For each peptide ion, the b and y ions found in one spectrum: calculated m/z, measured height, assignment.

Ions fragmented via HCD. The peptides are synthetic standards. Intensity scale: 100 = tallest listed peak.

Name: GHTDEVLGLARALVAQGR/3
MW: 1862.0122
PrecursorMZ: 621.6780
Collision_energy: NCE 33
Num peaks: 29
175.119 2 y1
195.088 60 b2
232.140 1 y2
296.135 10 b3
360.199 1 y3
411.162 2 b4
431.236 3 y4
435.767 1 y8++
471.286 1 y9++
527.828 1 y10++
530.305 2 y5
540.205 2 b5
556.338 8 y11++
575.304 1 b11++
610.823 1 b12++
612.880 11 y12++
639.273 2 b6
643.389 2 y6
662.415 13 y13++
667.365 1 b13++
714.426 4 y7
716.899 1 b14++
726.936 23 y14++
752.357 1 b7
784.449 41 y15++
809.379 1 b8
816.447 1 b16++
834.973 100 y16++
922.463 1 b9

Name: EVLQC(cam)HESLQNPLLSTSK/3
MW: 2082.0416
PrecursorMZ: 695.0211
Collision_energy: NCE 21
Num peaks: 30
147.113 5 y1
229.118 26 b2
335.193 4 y3
342.202 7 b3
373.226 43 y7++
422.225 17 y4
430.248 17 y8++
492.216 4 b8++
494.277 18 y9++
535.309 15 y5
548.758 9 b9++
550.819 3 y10++
612.788 24 b10++
648.393 9 y6
669.809 30 b11++
718.335 4 b12++
727.386 5 y13++
745.445 100 y7
774.877 6 b13++
807.401 22 y14++
831.419 4 b14++
859.488 54 y8
871.431 24 y15++
925.459 7 b16++
927.973 56 y16++
983.425 7 b8
987.547 15 y9
1096.509 6 b9
1224.568 7 b10
1338.611 4 b11

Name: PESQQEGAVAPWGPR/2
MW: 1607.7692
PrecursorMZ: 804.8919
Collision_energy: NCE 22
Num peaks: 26
175.119 3 y1
227.103 26 b2
272.172 7 y2
314.135 11 b3
329.193 16 y3
442.193 17 b4
515.273 4 y4
570.252 24 b5
584.299 4 y11++
612.325 100 y5
648.328 4 y12++
683.362 82 y6
691.844 11 y13++
699.294 31 b6
756.316 4 b7
782.431 37 y7
827.353 14 b8
853.468 9 y8
910.489 54 y9
926.421 43 b9
997.458 44 b10
1039.532 37 y10
1167.591 22 y11
1280.591 9 b12
1337.612 3 b13
1382.681 18 y13

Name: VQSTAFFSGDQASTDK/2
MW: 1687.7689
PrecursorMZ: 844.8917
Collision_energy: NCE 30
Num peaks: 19
147.113 15 y1
228.134 100 b2
262.140 9 y2
315.166 24 b3
363.187 14 y3
450.219 28 y4
487.251 9 b5
521.257 20 y5
528.236 5 y10++
649.315 34 y6
764.342 14 y7
781.388 7 b7
821.364 43 y8
908.396 83 y9
1055.464 81 y10
1202.532 96 y11
1273.570 41 y12
1374.617 23 y13
1461.649 87 y14

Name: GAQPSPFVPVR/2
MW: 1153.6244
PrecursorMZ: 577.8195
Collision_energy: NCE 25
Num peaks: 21
129.066 15 b2
175.119 1 y1
257.124 27 b3
274.187 1 y2
354.177 2 b4
357.719 16 y6++
371.240 21 y3
401.235 3 y7++
441.209 3 b5
449.761 37 y8++
470.309 2 y4
513.790 6 y9++
538.262 1 b6
617.377 1 y5
685.330 1 b7
714.430 19 y6
784.399 4 b8
801.462 5 y7
898.515 100 y8
980.520 1 b10
1026.573 1 y9

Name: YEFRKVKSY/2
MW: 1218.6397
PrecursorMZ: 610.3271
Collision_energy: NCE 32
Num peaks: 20
182.081 31 y1
269.113 48 y2
293.113 20 b2
362.692 2 b5++
397.208 24 y3
412.227 8 b6++
464.274 37 y7++
476.274 100 b7++
496.277 3 y4
519.790 45 b8++
528.795 69 y8++
596.283 11 b4
624.372 4 y5
724.378 40 b5
780.473 3 y6
823.446 52 b6
927.541 26 y7
951.541 58 b7
1038.573 3 b8
1056.584 18 y8

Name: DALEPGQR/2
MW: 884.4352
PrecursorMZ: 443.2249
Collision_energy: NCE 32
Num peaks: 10
175.119 5 y1
187.071 22 b2
229.130 10 y4++
300.155 11 b3
303.178 1 y2
360.199 4 y3
429.198 1 b4
457.252 100 y4
586.294 22 y5
699.378 13 y6

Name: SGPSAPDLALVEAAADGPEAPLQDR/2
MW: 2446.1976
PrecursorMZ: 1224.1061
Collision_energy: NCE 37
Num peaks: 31
145.061 1 b2
175.119 33 y1
242.114 8 b3
290.146 7 y2
329.146 4 b4
400.183 11 b5
418.204 6 y3
497.235 1 b6
531.289 2 y4
620.302 2 y12++
628.341 37 y5
699.378 35 y6
725.346 3 b8
796.384 4 b9
826.418 1 y16++
828.421 2 y7
909.468 2 b10
925.474 10 y8
982.495 100 y9
1008.536 1 b11
1097.522 9 y10
1137.579 1 b12
1168.559 12 y11
1239.596 11 y12
1310.634 13 y13
1439.676 15 y14
1538.745 11 y15
1651.829 7 y16
1722.866 5 y17
1835.950 2 y18
1950.977 1 y19

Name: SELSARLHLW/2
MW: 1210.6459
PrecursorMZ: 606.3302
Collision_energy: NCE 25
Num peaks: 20
205.097 19 y1
217.082 20 b2
318.181 28 y2
330.166 6 b3
417.198 2 b4
441.751 3 y7++
447.743 63 b8++
455.240 8 y3
498.293 25 y8++
504.285 100 b9++
562.814 4 y9++
568.324 3 y4
644.336 5 b6
724.425 4 y5
757.420 10 b7
795.462 7 y6
882.494 23 y7
894.479 48 b8
995.578 15 y8
1007.563 13 b9

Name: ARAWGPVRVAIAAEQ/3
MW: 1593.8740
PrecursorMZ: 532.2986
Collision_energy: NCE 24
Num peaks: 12
147.076 30 y1
276.119 3 y2
347.156 1 y3
418.193 1 y4
447.756 1 b8++
497.291 1 b9++
531.277 1 y5
532.809 3 b10++
589.351 8 b11++
624.870 24 b12++
660.388 55 b13++
724.910 100 b14++

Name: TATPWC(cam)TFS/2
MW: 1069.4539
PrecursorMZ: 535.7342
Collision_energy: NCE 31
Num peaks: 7
106.050 3 y1
173.092 100 b2
253.118 3 y2
274.140 26 b3
514.197 31 y4
700.276 4 y5
898.376 11 y7

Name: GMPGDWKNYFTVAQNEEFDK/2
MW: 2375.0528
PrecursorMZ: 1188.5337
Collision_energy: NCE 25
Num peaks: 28
147.113 1 y1
409.208 6 y3
538.251 4 y4
644.250 6 b6
667.293 3 y5
772.345 4 b7
781.336 5 y6
866.912 1 y14++
886.388 4 b8
909.395 6 y7
959.952 35 y15++
980.432 21 y8
1049.451 7 b9
1079.500 5 y9
1094.503 100 y18++
1115.481 10 b19++
1180.548 29 y10
1196.519 7 b10
1297.567 4 b11
1327.616 10 y11
1396.635 12 b12
1467.673 3 b13
1490.680 7 y12
1595.731 2 b14
1604.723 9 y13
1732.818 3 y14
1918.897 3 y15
1967.859 2 b17